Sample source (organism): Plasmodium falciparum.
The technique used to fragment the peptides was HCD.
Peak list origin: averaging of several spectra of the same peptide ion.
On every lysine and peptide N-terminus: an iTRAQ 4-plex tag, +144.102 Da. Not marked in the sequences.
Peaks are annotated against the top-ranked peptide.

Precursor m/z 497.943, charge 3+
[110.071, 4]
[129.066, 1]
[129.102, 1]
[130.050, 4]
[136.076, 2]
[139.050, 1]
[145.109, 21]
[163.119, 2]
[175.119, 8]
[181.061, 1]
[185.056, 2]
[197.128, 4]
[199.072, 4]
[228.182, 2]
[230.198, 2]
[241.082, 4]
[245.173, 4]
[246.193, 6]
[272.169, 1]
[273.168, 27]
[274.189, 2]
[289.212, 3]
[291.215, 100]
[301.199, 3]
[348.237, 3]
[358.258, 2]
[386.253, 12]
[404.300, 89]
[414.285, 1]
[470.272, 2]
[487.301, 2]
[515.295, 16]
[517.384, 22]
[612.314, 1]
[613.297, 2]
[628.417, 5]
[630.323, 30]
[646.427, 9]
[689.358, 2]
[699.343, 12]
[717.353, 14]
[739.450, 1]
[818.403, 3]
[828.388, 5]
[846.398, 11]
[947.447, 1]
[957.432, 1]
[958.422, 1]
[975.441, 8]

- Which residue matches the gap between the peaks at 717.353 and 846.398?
  The gap comes to 129.045. The residue that fits is glutamate (E), residue mass 129.043.

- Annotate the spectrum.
  291.215 y1 +K | 404.300 y2 +I | 517.384 y3 +I | 646.427 y4 +E | 273.168 b1 +Q | 386.253 b2 +I | 515.295 b3 +E | 630.323 b4 +D | 717.353 b5 +S | 846.398 b6 +E | 975.441 b7 +E | 274.189 y1-NH3 | 628.417 y4-H2O | 612.314 b4-H2O | 613.297 b4-NH3 | 699.343 b5-H2O | 828.388 b6-H2O | 957.432 b7-H2O | 958.422 b7-NH3 | 245.173 a1 | 358.258 a2 | 487.301 a3 | 689.358 a5 | 818.403 a6 | 947.447 a7 | 145.109 intact tag

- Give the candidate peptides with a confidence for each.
  QIEDSEEIIK
Match probability: 99%